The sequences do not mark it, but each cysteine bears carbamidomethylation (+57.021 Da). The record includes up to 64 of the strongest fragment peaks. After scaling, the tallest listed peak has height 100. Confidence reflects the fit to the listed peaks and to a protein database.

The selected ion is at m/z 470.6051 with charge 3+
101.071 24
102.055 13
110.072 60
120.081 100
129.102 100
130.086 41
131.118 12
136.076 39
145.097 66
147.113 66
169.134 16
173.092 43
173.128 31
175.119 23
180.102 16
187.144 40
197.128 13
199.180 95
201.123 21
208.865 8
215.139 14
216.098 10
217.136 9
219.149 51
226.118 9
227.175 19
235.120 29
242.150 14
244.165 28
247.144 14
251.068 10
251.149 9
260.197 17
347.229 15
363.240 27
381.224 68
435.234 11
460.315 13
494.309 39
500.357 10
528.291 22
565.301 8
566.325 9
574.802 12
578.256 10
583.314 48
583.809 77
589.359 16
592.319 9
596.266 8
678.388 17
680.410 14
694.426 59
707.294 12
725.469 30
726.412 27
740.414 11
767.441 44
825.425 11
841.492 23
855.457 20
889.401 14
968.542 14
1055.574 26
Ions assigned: 147.113 is y1+; 260.197 is y2+; 347.229 is y3+; 460.315 is y4+; 589.359 is y5+; 726.412 is y6+; 855.457 is y7+; 968.542 is y8+; 1055.574 is y9+; 528.291 is y9++; 592.319 is y10++; 227.175 is b2+; 129.102 is y1-H2O+; 130.086 is y1-NH3+; 583.314 is y10-H2O++; 583.809 is y10-NH3++; 199.180 is a2+; 101.071 is Q immonium; 102.055 is E immonium; 110.072 is H immonium
What it could be: {"IIQSLEHELSLK": "99%"}
Elemental formula: C63H108N16O20
Monoisotopic mass: 1408.7926 Da
Precursor mass error: +0.6 ppm
Matched intensity: 41%
Cleavages seen: 10 of 11
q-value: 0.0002
Precursor neutral mass: 1408.793 Da
Residues whose order the peaks leave open: none

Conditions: organism=Pocillopora acuta. Conditions of this sample: material: whole larvae (pool of 10); time: planula larva. The enzyme used for digestion was trypsin. The mass spectrometer used was Q Exactive HF, with HCD as the fragmentation method.